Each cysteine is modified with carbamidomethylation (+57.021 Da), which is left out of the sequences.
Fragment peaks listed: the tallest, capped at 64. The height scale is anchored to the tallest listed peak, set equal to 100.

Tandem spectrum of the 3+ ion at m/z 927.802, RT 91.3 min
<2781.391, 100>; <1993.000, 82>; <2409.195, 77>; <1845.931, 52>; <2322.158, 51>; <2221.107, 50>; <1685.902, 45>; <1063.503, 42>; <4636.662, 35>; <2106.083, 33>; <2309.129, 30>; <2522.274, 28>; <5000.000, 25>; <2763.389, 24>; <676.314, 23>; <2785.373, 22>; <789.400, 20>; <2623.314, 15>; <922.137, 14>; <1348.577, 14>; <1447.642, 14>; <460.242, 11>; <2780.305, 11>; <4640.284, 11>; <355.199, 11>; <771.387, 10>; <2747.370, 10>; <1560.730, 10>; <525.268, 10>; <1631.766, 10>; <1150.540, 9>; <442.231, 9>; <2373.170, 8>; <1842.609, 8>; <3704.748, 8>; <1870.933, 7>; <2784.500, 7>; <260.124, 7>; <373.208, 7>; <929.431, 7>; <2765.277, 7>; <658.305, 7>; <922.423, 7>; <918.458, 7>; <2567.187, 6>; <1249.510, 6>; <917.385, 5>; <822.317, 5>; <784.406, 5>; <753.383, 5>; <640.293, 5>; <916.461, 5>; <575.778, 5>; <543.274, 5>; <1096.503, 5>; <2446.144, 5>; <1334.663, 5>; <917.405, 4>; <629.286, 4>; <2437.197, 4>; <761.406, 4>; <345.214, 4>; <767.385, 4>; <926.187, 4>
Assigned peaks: 1685.90 -> y15 | 1845.93 -> y16 | 1993.00 -> y17 | 2106.08 -> y18 | 2221.11 -> y19 | 2322.16 -> y20 | 2409.20 -> y21 | 2522.27 -> y22 | 2623.31 -> y23 | 260.12 -> b3 | 373.21 -> b4 | 460.24 -> b5 | 676.31 -> b7 | 789.40 -> b8 | 1096.50 -> b10 | 355.20 -> b4-H2O | 442.23 -> b5-H2O | 543.27 -> b6-H2O | 658.31 -> b7-H2O | 771.39 -> b8-H2O | 918.46 -> b9-H2O | 345.21 -> a4 | 761.41 -> a8 | 2781.39 -> prec
Rank 1: SATLSTDIFCPSFTGLHFEVSPIVR, highly likely, 90%
Elemental formula: C126H193N31O38S; Theoretical neutral mass: 2780.3844 Da; Share of listed intensity explained: 61%; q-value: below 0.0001; Neutral mass: 2780.384 Da; Order not fixed by the main ion series: S1-A2, P11-R25
Another precursor seems to contribute: TIDDFDDIGPCVVLASPGMMQSGLSR (3+), giving 822.32 -> b7 | 1063.50 -> y10 | 1150.54 -> y11 | 1249.51 -> b11 | 1334.66 -> y13 | 1348.58 -> b12 | 1447.64 -> b13 | 1560.73 -> b14 | 1631.77 -> b15

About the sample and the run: organism=Adineta vaga. Protease for the digest: trypsin. Acquired on timsTOF Pro.